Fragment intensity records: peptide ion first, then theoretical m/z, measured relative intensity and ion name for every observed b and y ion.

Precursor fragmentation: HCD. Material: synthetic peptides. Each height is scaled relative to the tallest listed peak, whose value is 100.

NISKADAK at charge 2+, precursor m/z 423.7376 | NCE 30
    147.113 32 "y1"
    218.150 55 "y2"
    228.134 17 "b2"
    310.174 8 "y6^2"
    315.166 9 "b3"
    333.177 4 "y3"
    366.716 9 "y7^2"
    404.214 15 "y4"
    514.298 5 "b5"
    532.309 9 "y5"
    619.341 100 "y6"
    629.325 20 "b6"
    732.425 5 "y7"

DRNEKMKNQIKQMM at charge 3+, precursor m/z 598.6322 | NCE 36
    150.058 100 "y1"
    272.135 12 "b2"
    281.099 56 "y2"
    322.162 2 "b5^2"
    386.178 11 "b3"
    387.682 17 "b6^2"
    409.157 7 "y3"
    451.729 54 "b7^2"
    508.751 24 "b8^2"
    510.770 5 "y8^2"
    515.221 42 "b4"
    537.252 26 "y4"
    572.780 60 "b9^2"
    629.322 83 "b10^2"
    643.316 59 "b5"
    650.336 12 "y5"
    693.370 52 "b11^2"
    757.399 38 "b12^2"
    774.356 31 "b6"
    822.919 9 "b13^2"
    892.438 4 "y7"
    902.451 14 "b7"
    1016.494 4 "b8"
    1020.533 3 "y8"
    1144.553 5 "b9"
    1257.637 3 "b10"

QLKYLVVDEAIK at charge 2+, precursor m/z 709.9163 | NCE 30
    147.113 93 "y1"
    242.150 38 "b2"
    260.197 50 "y2"
    331.234 39 "y3"
    460.277 36 "y4"
    533.308 12 "b4"
    575.304 36 "y5"
    580.322 10 "b10^2"
    589.345 50 "y10^2"
    674.372 59 "y6"
    773.440 80 "y7"
    886.524 92 "y8"
    1049.588 100 "y9"
    1159.636 16 "b10"
    1177.683 48 "y10"